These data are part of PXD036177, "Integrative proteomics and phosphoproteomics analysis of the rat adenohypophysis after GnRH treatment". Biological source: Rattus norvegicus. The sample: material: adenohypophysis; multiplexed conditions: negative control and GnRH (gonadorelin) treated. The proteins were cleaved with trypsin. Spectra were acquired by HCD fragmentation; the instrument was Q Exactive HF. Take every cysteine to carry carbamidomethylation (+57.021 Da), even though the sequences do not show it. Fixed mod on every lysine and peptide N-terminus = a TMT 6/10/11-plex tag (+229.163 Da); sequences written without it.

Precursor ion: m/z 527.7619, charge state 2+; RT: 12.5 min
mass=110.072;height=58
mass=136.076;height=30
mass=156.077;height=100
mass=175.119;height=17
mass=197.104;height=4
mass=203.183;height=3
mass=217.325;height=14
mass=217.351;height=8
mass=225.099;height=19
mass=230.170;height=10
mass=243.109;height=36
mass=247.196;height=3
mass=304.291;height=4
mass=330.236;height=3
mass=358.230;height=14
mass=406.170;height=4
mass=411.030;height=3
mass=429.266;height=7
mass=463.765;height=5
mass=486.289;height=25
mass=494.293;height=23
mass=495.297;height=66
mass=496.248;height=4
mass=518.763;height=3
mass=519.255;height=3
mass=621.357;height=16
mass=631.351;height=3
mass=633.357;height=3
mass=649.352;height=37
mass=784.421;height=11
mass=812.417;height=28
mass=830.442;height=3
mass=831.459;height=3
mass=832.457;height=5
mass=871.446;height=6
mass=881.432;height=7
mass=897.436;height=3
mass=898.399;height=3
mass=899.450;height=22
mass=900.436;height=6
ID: QAGYYSH
Assignment confidence: 99%
Modifications: only the fixed ones | Formula: C45[13C]4H68N11[15N]O14 | Theoretical neutral mass: 1053.5082 Da | Error: +0.9 ppm | Matched intensity: 70% | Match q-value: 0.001 | Protein match: Vacuolar protein sorting-associated protein 11 homolog (Vps11, D3ZTB4) | Position in protein: 495-501 | Taxon: Rattus norvegicus | Specificity: one end was not made by the enzyme
Ion assignments: 156.077 y1; 243.109 y2; 406.170 y3; 358.230 b1; 429.266 b2; 486.289 b3; 649.352 b4; 812.417 b5; 899.450 b6; 225.099 y2-H2O; 881.432 b6-H2O; 330.236 a1; 621.357 a4; 784.421 a5; 518.763 p-H2O^2+; 519.255 p-NH3^2+; 110.072 immonium H; 136.076 immonium Y; 230.170 tag ion